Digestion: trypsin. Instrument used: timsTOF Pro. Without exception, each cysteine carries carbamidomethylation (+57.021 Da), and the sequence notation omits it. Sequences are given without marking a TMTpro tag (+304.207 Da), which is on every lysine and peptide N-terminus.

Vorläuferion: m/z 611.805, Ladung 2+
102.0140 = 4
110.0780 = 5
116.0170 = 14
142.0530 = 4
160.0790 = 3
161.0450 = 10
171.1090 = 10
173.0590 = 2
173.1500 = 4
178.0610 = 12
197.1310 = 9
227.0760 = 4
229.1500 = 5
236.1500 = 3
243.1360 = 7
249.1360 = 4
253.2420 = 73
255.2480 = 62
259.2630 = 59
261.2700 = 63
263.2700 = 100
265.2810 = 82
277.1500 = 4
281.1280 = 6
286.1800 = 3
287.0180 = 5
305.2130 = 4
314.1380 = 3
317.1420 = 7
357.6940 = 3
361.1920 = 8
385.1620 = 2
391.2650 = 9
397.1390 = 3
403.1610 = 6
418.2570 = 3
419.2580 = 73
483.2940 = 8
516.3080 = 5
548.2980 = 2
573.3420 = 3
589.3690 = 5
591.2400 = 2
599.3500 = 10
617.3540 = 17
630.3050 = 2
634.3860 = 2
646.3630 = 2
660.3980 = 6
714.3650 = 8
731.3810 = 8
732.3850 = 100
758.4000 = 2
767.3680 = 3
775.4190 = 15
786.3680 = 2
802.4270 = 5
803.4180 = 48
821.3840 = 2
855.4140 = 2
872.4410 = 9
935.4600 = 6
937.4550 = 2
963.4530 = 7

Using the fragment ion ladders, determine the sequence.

Precursor at m/z 611.805 and 2+, hence neutral mass 1221.595 Da.

The b series is read from the N-terminus and starts from a proton (1.007):
b1 419.2580: +418.2507 = N with the terminal +304.21
b2 516.3080: +97.0500 = P
b3 617.3540: +101.0460 = T
b4 732.3850: +115.0310 = D
b5 803.4180: +71.0330 = A
b6 963.4530: +160.0350 = C(+57.02)
From the last b ion to the whole peptide (MH+, less water): 241.14 = possibly L/I + Q (order not shown)

From these steps alone: NPTDAC[241.14].

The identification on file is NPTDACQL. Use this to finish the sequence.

241.14 Da is QL, whose residues add up to 241.143.
Calculated mass 1221.598 Da; observed 1221.595 Da.

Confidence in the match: good, 95%
Fragment ions:
732.3850 → b4
419.2580 → b1
803.4180 → b5
617.3540 → b3
599.3500 → b3-H2O
391.2650 → a1
714.3650 → b4-H2O
243.1360 → y2-NH3
963.4530 → b6
935.4600 → a6
403.1610 → y3-NH3
516.3080 → b2
589.3690 → a3
305.2130 → intact tag